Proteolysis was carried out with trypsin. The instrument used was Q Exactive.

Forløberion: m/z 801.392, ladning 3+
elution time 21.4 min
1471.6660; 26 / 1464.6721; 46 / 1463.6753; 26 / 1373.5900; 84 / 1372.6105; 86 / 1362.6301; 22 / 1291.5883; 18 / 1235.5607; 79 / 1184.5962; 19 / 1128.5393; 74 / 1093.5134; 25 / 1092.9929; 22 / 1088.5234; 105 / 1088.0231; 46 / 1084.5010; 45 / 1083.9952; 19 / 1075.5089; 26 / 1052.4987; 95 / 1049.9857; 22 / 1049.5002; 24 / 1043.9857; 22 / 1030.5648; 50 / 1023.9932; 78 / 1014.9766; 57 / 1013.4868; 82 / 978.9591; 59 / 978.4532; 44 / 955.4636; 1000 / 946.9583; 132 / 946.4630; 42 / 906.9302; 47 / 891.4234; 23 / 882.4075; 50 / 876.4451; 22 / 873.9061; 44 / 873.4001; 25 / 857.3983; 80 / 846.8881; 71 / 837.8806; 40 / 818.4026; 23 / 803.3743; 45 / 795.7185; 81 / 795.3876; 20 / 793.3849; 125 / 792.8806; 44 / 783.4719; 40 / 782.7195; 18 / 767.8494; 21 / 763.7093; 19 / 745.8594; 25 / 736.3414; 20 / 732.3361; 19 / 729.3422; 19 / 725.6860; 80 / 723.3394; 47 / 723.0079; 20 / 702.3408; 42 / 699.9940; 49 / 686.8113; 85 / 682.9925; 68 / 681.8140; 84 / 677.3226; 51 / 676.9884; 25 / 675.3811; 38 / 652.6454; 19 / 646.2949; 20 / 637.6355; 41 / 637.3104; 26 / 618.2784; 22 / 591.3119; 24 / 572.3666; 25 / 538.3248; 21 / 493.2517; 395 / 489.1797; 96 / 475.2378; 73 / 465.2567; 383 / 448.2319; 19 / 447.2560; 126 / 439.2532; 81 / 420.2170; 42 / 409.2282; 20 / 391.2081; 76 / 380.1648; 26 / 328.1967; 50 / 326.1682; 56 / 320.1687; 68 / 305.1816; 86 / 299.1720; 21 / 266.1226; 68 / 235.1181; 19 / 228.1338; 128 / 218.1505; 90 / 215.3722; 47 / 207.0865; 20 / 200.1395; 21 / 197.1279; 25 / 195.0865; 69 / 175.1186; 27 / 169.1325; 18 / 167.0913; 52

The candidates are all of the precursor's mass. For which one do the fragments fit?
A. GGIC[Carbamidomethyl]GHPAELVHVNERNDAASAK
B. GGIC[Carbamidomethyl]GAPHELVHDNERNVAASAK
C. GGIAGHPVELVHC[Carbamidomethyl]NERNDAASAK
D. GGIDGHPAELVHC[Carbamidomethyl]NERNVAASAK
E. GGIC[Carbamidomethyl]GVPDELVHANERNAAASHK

Select C (GGIAGHPVELVHC[Carbamidomethyl]NERNDAASAK). Match counts for b and y ions: 10 for A, 10 for B, 26 for C, 10 for D and 3 for E.

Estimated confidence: 99%
Fragment annotation:
167.09,int. GH-CO
169.13,int. PV-CO
195.09,int. GH
197.13,int. PV
200.14,a3
218.15,y2
228.13,b3
235.12,int. HP
266.12,int. AGH
299.17,b4
305.18,y3
326.17,int. PVE
391.21,int. GHPV
439.25,int. PVEL
447.26,y5
465.26,a6
475.24,b6-H2O
493.25,b6
538.32,int. PVELV
618.28,y11++
675.38,int. PVELVH
686.81,y12++
725.69,y20+++
736.34,y13++
792.88,y14++
795.39,prec-H2O+++
795.72,prec-NH3+++
818.40,b9
857.40,y15++
906.93,y16++
946.46,y17-H2O++
946.96,y17-NH3++
955.46,y17++
978.45,b18++
978.96,b18++ M+1
1014.98,y18-H2O++
1023.99,y18++
1030.56,b11
1043.99,y19-NH3++
1049.50,b20++
1052.50,y19++
1075.51,y10
1084.00,b21-H2O++
1084.50,b21-NH3++
1088.02,y20++
1088.52,y20++ M+1
1092.99,b21++
1128.54,b22++
1235.56,y11
1372.61,y12
1471.67,y13